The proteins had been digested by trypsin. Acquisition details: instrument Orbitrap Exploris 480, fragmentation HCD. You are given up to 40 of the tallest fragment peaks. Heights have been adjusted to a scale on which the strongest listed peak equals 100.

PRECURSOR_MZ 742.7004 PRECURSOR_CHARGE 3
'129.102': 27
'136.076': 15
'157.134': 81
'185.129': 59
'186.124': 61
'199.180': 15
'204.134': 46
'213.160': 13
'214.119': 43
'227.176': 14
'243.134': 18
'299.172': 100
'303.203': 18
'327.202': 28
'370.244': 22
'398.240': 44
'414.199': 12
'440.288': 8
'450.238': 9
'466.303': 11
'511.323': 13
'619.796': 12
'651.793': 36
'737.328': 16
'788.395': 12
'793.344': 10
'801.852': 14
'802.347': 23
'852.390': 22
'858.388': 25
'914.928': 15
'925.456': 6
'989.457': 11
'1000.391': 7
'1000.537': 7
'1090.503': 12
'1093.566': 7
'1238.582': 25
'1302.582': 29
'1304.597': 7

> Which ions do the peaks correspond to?
y(1)-H2O	129.102
a(2)	157.134
b(2)	185.129
y(2)-H2O	186.124
internal-LL-CO	199.180
y(2)	204.134
internal-VL	213.160
internal-NV	214.119
internal-LL	227.176
internal-LE	243.134
b(3)	299.172
y(3)	303.203
internal-INV	327.202
a(4)	370.244
b(4)	398.240
internal-LEGN	414.199
internal-INVL	440.288
y(4)	450.238
b(5)	511.323
y(11)-CH4SO++	619.796
y(11)++	651.793
y(13)++	737.328
y(7)-CH4SO	788.395
y(14)++	801.852
y(14)++ isotope	802.347
y(7)	852.390
y(15)++	858.388
y(16)++	914.928
y(8)-CH4SO	925.456
y(8)	989.457
y(9)	1090.503
y(11)-CH4SO	1238.582
y(11)	1302.582

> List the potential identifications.
AINVLLEGNPDTHSWEM(ox)VGK
Confidence: 99%

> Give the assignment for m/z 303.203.
The ion at m/z 303.203 is y(3), corresponding to the last 3 residues (VGK), charge 1+.

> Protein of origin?
Ubiquitin-associated protein 2-like (UBAP2L, Q14157), residues 82 to 101.

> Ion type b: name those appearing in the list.
b2, b3, b4 and b5.

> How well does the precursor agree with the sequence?
Error in ppm: +0.3 (calculated m/z 742.7002).